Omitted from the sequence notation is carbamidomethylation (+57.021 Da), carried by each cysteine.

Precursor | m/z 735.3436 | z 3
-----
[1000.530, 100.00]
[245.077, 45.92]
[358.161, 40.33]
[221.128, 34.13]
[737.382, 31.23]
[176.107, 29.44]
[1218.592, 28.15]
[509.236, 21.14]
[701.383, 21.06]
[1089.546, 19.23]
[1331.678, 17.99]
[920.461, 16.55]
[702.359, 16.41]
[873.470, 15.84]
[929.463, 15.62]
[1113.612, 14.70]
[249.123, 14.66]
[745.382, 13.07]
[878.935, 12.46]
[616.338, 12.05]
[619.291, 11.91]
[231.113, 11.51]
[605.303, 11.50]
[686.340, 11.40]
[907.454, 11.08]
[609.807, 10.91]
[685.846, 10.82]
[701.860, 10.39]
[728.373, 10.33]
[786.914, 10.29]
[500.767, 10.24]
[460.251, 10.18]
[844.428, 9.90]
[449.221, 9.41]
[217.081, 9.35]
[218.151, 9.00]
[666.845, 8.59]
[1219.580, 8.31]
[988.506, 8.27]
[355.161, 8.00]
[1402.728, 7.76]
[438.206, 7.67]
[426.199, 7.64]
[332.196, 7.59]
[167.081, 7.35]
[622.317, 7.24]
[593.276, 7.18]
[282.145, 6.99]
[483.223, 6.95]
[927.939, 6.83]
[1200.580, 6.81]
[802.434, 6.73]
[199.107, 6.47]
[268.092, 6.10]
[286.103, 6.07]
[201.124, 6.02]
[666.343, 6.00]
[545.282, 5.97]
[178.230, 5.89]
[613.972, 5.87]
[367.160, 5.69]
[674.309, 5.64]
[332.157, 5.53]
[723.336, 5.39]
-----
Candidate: FTTS[Phospho]DVAAIETDKEGVQNAK [0.90]; else FTT[Phospho]SDVAAIETDKEGVQNAK [0.05]
The fragments leave the site open.
Modifications: phosphorylation on S4; Formula: C90H147N24O38P; Calculated monoisotopic mass: 2203.0046 Da
Peaks accounted for (top candidate):
201.124 → y2-NH3
217.081 → internal TD
218.151 → y2
221.128 → a2
231.113 → b2-H2O
249.123 → b2
332.157 → b3-H2O
332.196 → y3
460.251 → y4
545.282 → y10++
609.807 → y11++
616.338 → y6
666.343 → y12++
666.845 → y12++ isotope
701.860 → y13++
702.359 → y13++ isotope
728.373 → y14-H2O++
737.382 → y14++
745.382 → y7
786.914 → y15++
844.428 → y16++
873.470 → y8
878.935 → y17-H3PO4++
927.939 → y17++
929.463 → y18-H3PO4++
988.506 → y9
1089.546 → y10
1200.580 → y11-H2O
1218.592 → y11
1331.678 → y12
1402.728 → y13
Probably co-isolated: DEILPTTPISEQK (2+, m/z 735.89): b2 245.077, b3 358.161, y6 701.383, y7 802.434, y9 1000.530, y10 1113.612

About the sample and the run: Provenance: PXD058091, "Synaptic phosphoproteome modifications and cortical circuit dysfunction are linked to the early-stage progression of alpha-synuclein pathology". The sample is from Mus musculus. Protein digestion was performed with trypsin. Mass spectrometer Orbitrap Fusion Lumos, fragmentation HCD.